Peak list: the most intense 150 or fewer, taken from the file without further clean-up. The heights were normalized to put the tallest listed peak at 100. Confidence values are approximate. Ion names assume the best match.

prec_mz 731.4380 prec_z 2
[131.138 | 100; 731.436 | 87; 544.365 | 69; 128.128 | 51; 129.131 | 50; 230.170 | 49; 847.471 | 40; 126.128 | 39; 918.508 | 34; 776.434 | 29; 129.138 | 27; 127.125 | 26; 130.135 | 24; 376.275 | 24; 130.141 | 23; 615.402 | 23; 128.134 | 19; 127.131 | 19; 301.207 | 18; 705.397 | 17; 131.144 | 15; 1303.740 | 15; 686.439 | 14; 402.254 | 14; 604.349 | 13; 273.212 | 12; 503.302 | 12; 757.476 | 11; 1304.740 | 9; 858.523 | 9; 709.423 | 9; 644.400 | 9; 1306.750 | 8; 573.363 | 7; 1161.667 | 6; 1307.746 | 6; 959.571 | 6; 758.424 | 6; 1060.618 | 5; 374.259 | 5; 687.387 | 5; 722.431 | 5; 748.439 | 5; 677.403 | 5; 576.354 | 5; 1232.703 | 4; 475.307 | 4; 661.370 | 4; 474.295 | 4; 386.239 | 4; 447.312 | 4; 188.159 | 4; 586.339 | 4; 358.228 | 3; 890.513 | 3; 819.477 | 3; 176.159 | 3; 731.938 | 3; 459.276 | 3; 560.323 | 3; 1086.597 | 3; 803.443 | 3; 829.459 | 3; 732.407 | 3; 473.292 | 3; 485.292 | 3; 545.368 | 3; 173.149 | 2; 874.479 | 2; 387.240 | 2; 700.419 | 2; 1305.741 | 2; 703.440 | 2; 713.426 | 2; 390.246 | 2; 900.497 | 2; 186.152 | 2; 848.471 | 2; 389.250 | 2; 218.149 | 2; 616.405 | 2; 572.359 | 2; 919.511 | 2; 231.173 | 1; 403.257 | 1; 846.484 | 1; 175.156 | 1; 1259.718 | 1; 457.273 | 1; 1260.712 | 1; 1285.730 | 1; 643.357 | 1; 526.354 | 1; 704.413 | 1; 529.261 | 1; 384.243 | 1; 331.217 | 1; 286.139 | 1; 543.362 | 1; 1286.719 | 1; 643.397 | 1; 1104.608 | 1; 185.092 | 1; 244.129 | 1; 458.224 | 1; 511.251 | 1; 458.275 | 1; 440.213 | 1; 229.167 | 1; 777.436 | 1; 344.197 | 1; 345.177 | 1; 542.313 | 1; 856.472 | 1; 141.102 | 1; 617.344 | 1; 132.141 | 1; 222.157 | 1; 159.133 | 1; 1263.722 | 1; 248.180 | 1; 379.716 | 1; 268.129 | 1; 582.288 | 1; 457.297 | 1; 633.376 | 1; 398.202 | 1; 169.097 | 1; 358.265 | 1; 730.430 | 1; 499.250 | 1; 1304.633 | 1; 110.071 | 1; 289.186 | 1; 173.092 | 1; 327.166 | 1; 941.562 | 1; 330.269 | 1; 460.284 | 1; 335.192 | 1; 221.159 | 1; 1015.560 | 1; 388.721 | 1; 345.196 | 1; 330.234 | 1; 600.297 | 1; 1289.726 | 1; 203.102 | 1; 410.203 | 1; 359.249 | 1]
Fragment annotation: 126.128 = reporter | 127.125 = reporter | 127.131 = reporter | 128.128 = reporter | 128.134 = reporter | 129.131 = reporter | 129.138 = reporter | 130.135 = reporter | 130.141 = reporter | 131.138 = reporter | 131.144 = reporter | 132.141 = reporter isotope | 141.102 = AP-CO internal | 169.097 = AP internal | 173.092 = TA internal | 185.092 = TT-H2O internal | 203.102 = TT internal | 230.170 = whole tag | 231.173 = whole tag isotope | 244.129 = TAA internal | 273.212 = a1+ | 301.207 = b1+ | 345.177 = TTAA internal | 358.265 = y1-H2O+ | 359.249 = y1-NH3+ | 374.259 = a2+ | 376.275 = y1+ | 384.243 = b2-H2O+ | 402.254 = b2+ | 403.257 = b2+ isotope | 447.312 = y2+ | 475.307 = a3+ | 485.292 = b3-H2O+ | 503.302 = b3+ | 526.354 = y3-H2O+ | 544.365 = y3+ | 545.368 = y3+ isotope | 576.354 = a4+ | 586.339 = b4-H2O+ | 604.349 = b4+ | 615.402 = y4+ | 616.405 = y4+ isotope | 677.403 = a5+ | 686.439 = y5+ | 687.387 = b5-H2O+ | 705.397 = b5+ | 722.431 = prec-H2O++ | 731.436 = prec++ | 731.938 = prec++ isotope | 748.439 = a6+ | 757.476 = y6+ | 758.424 = b6-H2O+ | 776.434 = b6+ | 777.436 = b6+ isotope | 819.477 = a7+ | 829.459 = b7-H2O+ | 847.471 = b7+ | 848.471 = b7+ isotope | 858.523 = y7+ | 890.513 = a8+ | 900.497 = b8-H2O+ | 918.508 = b8+ | 919.511 = b8+ isotope | 941.562 = y8-H2O+ | 959.571 = y8+ | 1015.560 = b9+ | 1060.618 = y9+ | 1086.597 = b10+ | 1161.667 = y10+
First choice: [TMT6plex]-ATTTTAAAPAK[TMT6plex]
Certainty: very high, 99%
Mods: a TMT 6/10/11-plex tag on the N-terminus and a TMT 6/10/11-plex tag on K11
Formula: C58[13C]8H114N14[15N]2O20
Precursor mass error: +0.7 ppm
Bonds covered: 10 of 10
Protein's organism: Drosophila melanogaster
Observed mass: 1460.861 Da
Peptide ends: one end was not made by the enzyme

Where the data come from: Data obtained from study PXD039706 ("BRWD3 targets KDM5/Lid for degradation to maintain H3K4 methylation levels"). The sample was obtained from Drosophila melanogaster. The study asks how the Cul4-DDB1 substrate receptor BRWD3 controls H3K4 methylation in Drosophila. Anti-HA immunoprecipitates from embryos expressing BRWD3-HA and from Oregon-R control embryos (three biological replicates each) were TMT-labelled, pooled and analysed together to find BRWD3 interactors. The sample: material: embryos; time: 18-24 h after egg laying; extract: anti-HA immunoprecipitation; mixed conditions: BRWD3-HA IP and Oregon-R control IP, 3 replicates each. The protease here was trypsin. For these measurements the instrument was Orbitrap Fusion and fragmentation was done by HCD.